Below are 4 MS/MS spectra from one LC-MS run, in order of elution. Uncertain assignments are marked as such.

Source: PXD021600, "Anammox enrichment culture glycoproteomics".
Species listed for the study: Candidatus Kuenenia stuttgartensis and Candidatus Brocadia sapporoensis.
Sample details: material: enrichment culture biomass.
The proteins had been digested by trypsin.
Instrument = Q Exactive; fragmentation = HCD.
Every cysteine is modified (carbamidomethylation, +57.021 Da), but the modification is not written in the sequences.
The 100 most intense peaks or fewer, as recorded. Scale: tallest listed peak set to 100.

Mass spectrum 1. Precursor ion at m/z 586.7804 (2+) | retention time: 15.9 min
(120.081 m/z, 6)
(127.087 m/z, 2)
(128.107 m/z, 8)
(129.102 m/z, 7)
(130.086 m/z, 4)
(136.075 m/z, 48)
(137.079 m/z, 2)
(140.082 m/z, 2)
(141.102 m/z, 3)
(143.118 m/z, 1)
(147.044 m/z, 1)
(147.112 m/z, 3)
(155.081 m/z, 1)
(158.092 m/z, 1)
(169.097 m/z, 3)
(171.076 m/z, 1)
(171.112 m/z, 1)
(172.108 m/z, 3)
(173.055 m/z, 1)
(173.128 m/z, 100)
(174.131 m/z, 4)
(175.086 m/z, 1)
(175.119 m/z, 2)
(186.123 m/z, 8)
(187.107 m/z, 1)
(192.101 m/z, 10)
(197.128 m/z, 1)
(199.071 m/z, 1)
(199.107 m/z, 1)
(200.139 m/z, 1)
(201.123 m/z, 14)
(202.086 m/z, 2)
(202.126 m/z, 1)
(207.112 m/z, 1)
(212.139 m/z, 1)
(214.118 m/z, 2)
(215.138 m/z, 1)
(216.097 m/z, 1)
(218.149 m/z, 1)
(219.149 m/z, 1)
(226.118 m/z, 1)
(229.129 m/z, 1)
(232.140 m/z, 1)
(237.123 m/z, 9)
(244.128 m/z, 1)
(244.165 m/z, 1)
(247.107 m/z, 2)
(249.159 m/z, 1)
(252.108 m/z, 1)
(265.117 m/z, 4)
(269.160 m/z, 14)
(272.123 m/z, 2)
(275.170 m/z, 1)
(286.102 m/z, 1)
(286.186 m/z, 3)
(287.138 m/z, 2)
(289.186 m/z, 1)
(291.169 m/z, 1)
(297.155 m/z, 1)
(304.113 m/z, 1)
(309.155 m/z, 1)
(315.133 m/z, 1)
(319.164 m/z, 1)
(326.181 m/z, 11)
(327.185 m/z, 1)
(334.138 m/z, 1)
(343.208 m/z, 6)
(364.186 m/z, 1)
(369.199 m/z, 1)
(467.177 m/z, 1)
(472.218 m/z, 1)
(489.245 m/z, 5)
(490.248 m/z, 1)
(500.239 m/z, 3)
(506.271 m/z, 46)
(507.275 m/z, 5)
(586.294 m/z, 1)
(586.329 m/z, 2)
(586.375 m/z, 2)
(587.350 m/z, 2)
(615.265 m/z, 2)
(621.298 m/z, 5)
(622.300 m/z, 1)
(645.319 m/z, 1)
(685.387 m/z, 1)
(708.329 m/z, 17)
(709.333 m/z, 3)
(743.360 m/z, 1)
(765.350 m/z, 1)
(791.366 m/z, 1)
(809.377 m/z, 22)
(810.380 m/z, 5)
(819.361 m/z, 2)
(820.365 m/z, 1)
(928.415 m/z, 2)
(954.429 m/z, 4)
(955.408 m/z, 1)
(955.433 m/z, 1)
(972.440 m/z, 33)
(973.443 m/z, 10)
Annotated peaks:
286.186 → y2 +PR(me)
343.208 → y3 +G
506.271 → y4 +Y
621.298 → y5 +D
708.329 → y6 +S
809.377 → y7 +T
972.440 → y8 +Y
201.123 → b2 +SI
364.186 → b3 +Y
172.108 → y1-NH3
269.160 → y2-NH3
326.181 → y3-NH3
489.245 → y4-NH3
791.366 → y7-H2O
954.429 → y8-H2O
955.408 → y8-NH3
173.128 → a2
127.087 → int. GP-CO
155.081 → int. GP
237.123 → int. YT-CO
247.107 → int. YT-H2O
265.117 → int. YT
286.102 → int. TSD-H2O
304.113 → int. TSD
467.177 → int. YTSD
136.075 → imm. Y
137.079 → imm. Y isotope
174.131 → a2 isotope
202.126 → b2 isotope
327.185 → y3-NH3 isotope
490.248 → y4-NH3 isotope
507.275 → y4 isotope
622.300 → y5 isotope
709.333 → y6 isotope
810.380 → y7 isotope
955.433 → y8-H2O isotope
973.443 → y8 isotope
Match: SIYTSDYGPR(me)
Posterior probability: 70%
Other possibilities: n/a

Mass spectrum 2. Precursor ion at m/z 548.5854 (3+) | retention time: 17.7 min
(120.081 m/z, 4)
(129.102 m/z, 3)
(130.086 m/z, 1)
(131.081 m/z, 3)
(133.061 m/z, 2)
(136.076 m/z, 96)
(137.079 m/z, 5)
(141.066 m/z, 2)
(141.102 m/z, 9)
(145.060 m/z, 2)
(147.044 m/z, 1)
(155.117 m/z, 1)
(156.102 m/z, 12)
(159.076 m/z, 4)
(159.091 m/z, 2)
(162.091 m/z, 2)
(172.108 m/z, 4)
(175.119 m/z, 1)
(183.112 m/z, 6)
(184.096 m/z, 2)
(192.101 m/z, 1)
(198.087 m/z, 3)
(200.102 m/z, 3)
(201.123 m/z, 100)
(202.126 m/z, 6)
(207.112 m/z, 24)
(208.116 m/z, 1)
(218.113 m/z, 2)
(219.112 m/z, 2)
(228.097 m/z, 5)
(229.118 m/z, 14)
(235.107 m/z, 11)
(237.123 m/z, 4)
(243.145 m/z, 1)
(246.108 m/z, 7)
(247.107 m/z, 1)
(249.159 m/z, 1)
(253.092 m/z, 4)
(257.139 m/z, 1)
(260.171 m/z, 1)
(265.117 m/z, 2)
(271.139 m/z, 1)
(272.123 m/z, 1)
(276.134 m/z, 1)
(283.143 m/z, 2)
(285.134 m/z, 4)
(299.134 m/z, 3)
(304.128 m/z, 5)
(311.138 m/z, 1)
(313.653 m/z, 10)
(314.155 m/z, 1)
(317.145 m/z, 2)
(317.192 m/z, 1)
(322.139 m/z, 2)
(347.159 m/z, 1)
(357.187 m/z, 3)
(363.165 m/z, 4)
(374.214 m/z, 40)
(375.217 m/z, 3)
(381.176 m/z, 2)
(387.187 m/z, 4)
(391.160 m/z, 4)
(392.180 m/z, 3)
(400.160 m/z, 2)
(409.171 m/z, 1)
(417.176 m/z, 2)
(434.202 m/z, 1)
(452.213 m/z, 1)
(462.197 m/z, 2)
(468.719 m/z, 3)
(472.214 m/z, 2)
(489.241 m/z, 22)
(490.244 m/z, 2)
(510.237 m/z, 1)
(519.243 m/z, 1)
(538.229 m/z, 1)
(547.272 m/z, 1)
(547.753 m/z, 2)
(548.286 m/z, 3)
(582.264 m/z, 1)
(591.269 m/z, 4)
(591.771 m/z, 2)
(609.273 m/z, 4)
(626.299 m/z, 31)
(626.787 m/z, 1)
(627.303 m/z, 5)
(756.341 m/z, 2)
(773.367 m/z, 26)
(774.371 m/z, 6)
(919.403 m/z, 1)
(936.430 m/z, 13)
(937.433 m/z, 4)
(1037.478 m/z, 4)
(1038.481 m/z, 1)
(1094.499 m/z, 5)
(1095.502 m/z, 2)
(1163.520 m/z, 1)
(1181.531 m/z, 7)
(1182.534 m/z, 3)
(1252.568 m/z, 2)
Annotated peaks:
260.171 → y2 +AR(me)
317.192 → y3 +G
374.214 → y4 +G
489.241 → y5 +D
626.299 → y6 +H
313.653 → y6++
773.367 → y7 +F
387.187 → y7++
936.430 → y8 +Y
468.719 → y8++
1037.478 → y9 +T
519.243 → y9++
1094.499 → y10 +G
1181.531 → y11 +S
591.269 → y11++
1252.568 → y12 +A
626.787 → y12++
229.118 → b2 +DI
392.180 → b3 +Y
172.108 → y1-NH3
243.145 → y2-NH3
357.187 → y4-NH3
472.214 → y5-NH3
609.273 → y6-NH3
756.341 → y7-NH3
919.403 → y8-NH3
510.237 → y9-H2O++
1163.520 → y11-H2O
582.264 → y11-H2O++
201.123 → a2
131.081 → int. AS-CO
141.066 → int. AS-H2O
145.060 → int. SG
159.076 → int. AS
207.112 → int. YA-CO
228.097 → int. SGT-H2O
235.107 → int. YA
237.123 → int. TY-CO
246.108 → int. SGT
247.107 → int. TY-H2O
253.092 → int. HD
257.139 → int. FH-CO
265.117 → int. TY
283.143 → int. YF-CO
285.134 → int. FH
304.128 → int. YAS-H2O
311.138 → int. YF
317.145 → int. ASGT
322.139 → int. YAS
400.160 → int. FHD
409.171 → int. SGTY
120.081 → imm. F
136.076 → imm. Y
137.079 → imm. Y isotope
202.126 → a2 isotope
208.116 → int. YA-CO isotope
314.155 → y6++ isotope
375.217 → y4 isotope
490.244 → y5 isotope
591.771 → y11++ isotope
627.303 → y6 isotope
774.371 → y7 isotope
937.433 → y8 isotope
1038.481 → y9 isotope
1095.502 → y10 isotope
1182.534 → y11 isotope
Match: DIYASGTYFHDGGAR(me)
Posterior probability: 85%
Other possibilities: n/a
Mods: methylation on R15; Error: -2.0 ppm

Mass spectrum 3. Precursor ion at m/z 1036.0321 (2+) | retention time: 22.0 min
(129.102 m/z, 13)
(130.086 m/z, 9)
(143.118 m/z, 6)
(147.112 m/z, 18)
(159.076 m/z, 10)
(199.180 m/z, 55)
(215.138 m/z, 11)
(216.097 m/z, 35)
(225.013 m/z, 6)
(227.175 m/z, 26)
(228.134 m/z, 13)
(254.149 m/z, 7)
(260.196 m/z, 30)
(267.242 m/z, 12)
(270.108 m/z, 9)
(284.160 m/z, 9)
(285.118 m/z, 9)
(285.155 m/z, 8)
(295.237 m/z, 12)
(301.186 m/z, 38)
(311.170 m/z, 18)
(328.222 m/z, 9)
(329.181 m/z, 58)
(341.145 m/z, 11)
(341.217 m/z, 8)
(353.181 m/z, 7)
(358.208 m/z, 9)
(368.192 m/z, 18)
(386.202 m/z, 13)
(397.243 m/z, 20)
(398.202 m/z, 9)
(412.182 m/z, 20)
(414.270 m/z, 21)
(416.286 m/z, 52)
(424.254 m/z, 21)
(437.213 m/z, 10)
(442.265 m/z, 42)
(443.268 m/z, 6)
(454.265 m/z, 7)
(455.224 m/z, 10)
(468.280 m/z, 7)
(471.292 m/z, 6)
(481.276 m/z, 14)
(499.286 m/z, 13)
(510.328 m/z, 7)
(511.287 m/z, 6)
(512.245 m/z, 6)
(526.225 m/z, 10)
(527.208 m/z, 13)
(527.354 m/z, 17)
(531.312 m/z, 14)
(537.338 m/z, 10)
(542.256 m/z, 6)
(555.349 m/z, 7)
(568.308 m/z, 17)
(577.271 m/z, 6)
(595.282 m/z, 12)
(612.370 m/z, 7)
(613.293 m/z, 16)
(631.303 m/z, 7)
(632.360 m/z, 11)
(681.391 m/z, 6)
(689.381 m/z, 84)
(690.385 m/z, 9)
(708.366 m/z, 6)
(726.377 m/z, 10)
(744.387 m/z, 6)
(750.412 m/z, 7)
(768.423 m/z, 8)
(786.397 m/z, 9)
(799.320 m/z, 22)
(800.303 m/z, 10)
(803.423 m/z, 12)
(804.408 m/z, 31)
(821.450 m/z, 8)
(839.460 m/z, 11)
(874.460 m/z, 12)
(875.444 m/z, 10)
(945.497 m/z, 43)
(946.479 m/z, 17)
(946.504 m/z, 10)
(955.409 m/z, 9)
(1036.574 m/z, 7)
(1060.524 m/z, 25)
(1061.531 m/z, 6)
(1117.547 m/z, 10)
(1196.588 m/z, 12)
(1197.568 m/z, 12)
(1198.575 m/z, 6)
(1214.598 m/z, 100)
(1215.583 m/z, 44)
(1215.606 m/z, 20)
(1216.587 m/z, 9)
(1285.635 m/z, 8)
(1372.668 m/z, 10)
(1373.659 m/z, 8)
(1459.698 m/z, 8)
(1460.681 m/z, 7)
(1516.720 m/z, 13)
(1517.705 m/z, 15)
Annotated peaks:
147.112 → y1 +K
260.196 → y2 +L
416.286 → y4 +GV
531.312 → y5 +D
632.360 → y6 +T
689.381 → y7 +G
804.408 → y8 +N(deam)
875.444 → y9 +A
946.479 → y10 +A
1060.524 → y11 +N
1117.547 → y12 +G
1214.598 → y13 +P
1285.635 → y14 +A
1372.668 → y15 +S
1459.698 → y16 +S
1516.720 → y17 +G
227.175 → b2 +LI
328.222 → b3 +T
442.265 → b5 +GG
555.349 → b6 +L
612.370 → b7 +G
129.102 → y1-H2O
130.086 → y1-NH3
786.397 → y8-H2O
1196.588 → y13-H2O
1197.568 → y13-NH3
424.254 → b5-H2O
537.338 → b6-H2O
681.391 → b8-H2O
768.423 → b9-H2O
839.460 → b10-H2O
199.180 → a2
414.270 → a5
527.354 → a6
159.076 → int. TG
215.138 → int. IT
216.097 → int. TGG
228.134 → int. GGL
285.155 → int. GGLG
329.181 → int. ITGG
526.225 → int. PGNAAN(deam)
443.268 → b5 isotope
690.385 → y7 isotope
1061.531 → y11 isotope
1198.575 → y13-NH3 isotope
1215.606 → y13 isotope
1373.659 → y15 isotope
Match: LITGGLGSSAPGNAAN(deam)GTDGVLK
Posterior probability: 90%
Other possibilities: LITGGLGSSAPGN(deam)AANGTDGVLK (prob. 10%)
Localization is not certain.
Mods: deamidation on N16; Error: -4.7 ppm; From protein: S-layer protein (KsCSTR_09970, A0A6G7GLF5)

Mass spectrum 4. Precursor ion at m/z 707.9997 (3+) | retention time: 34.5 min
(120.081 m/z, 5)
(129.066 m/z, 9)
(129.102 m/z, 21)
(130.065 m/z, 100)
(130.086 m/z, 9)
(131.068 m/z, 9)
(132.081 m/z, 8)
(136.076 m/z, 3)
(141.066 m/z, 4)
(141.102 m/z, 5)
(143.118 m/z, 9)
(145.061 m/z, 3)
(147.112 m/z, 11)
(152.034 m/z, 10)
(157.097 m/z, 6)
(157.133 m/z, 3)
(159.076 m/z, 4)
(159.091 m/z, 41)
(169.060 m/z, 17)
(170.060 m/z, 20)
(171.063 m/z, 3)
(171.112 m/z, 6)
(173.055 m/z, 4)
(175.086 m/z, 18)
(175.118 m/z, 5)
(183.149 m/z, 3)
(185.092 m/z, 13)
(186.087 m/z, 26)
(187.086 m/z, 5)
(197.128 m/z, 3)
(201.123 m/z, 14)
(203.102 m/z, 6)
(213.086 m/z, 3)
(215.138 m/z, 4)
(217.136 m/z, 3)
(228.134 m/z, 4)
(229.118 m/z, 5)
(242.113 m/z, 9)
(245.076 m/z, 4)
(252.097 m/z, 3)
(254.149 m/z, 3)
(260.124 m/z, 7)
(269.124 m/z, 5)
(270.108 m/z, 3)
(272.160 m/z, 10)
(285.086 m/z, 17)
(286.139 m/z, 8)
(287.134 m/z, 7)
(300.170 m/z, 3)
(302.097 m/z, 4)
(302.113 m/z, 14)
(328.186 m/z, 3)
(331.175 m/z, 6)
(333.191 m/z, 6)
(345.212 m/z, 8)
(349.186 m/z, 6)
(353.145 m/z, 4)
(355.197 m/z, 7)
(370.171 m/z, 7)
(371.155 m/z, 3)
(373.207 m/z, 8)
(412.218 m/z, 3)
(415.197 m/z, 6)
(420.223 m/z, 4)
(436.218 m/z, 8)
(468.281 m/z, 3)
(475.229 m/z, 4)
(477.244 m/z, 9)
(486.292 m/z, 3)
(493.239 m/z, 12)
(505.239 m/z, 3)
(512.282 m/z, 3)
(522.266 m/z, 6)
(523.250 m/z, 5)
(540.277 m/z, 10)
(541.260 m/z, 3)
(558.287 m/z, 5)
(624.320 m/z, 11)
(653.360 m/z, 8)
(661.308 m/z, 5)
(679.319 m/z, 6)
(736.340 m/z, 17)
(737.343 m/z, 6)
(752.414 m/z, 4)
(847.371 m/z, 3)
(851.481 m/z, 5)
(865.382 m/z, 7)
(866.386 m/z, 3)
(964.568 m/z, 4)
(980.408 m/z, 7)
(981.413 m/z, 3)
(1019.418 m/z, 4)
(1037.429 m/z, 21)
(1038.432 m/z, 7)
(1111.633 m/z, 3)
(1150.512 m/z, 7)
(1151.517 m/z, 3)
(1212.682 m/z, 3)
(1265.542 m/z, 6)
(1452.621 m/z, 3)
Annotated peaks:
147.112 → y1 +K
349.186 → y2 +W(ox)
436.218 → y3 +S
493.239 → y4 +G
679.319 → y5 +W
736.340 → y6 +G
865.382 → y7 +E
980.408 → y8 +D
1037.429 → y9 +G
1150.512 → y10 +L
1265.542 → y11 +D
186.087 → b2 +GQ
287.134 → b3 +T
558.287 → b6 +TGL
129.102 → y1-H2O
130.086 → y1-NH3
331.175 → y2-H2O
475.229 → y4-H2O
661.308 → y5-H2O
847.371 → y7-H2O
1019.418 → y9-H2O
169.060 → b2-NH3
269.124 → b3-H2O
270.108 → b3-NH3
370.171 → b4-H2O
371.155 → b4-NH3
540.277 → b6-H2O
541.260 → b6-NH3
653.360 → b7-H2O
242.113 → int. TTG-H2O
254.149 → int. TGL-H2O
260.124 → int. TTG
272.160 → int. TGL
286.139 → int. DLG
302.097 → int. GDE
373.207 → int. TTGL
415.197 → int. IWD
159.091 → imm. W
737.343 → y6 isotope
866.386 → y7 isotope
981.413 → y8 isotope
1038.432 → y9 isotope
1151.517 → y10 isotope
Match: GQTTGLIWDLGDEGWGSW(ox)K
Posterior probability: 75%
Other possibilities: n/a